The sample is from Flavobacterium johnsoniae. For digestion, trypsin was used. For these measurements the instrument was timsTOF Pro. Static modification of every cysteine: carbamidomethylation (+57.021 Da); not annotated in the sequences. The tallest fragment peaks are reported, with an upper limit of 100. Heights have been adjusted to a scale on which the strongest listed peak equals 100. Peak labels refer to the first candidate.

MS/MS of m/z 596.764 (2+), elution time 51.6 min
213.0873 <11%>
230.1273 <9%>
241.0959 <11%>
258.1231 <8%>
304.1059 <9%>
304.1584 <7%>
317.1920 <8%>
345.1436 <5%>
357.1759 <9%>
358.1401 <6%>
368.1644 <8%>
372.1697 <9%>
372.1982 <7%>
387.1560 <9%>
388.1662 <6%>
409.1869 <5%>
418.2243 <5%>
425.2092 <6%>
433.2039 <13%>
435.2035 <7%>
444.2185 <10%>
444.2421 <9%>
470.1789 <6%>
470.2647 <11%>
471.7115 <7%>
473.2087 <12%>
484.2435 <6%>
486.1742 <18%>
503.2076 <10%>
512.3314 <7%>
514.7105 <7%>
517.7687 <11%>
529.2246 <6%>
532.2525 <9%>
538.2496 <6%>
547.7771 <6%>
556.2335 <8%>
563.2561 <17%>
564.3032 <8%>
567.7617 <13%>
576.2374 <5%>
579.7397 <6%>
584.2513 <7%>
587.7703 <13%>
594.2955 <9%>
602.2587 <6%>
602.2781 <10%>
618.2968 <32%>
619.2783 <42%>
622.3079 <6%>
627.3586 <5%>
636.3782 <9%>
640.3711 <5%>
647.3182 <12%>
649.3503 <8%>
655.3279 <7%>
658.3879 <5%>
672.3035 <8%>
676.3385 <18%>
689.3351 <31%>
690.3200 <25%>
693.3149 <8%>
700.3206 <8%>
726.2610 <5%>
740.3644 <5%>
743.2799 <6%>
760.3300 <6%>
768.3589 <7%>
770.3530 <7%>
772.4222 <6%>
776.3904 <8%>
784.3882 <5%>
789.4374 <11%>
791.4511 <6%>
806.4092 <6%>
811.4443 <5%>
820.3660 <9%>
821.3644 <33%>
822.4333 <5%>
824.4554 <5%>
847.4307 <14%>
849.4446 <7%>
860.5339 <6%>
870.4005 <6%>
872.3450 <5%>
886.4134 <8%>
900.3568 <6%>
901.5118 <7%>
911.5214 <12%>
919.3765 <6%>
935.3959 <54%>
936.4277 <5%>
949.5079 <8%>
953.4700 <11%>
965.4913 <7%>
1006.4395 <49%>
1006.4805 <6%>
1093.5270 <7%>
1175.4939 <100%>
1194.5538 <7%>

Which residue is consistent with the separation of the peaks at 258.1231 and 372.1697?
Difference 114.0466, in line with asparagine (N) (residue mass 114.0429).

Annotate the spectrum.
935.3959 y7, 1006.4395 y8, 619.2783 y4, 821.3644 y6, 690.3200 y5, 486.1742 b4-NH3, 587.7703 p-H2O++, 433.2039 y3, 503.2076 b4, 230.1273 a2, 372.1697 b3, 672.3035 y5-H2O, 258.1231 b2, 556.2335 b5-H2O, 304.1584 y2, 602.2587 y4-NH3, 388.1662 int ANMA, 760.3300 b6, 872.3450 b7-NH3

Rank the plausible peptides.
WANMAWEQ[+0.9840]R, 99%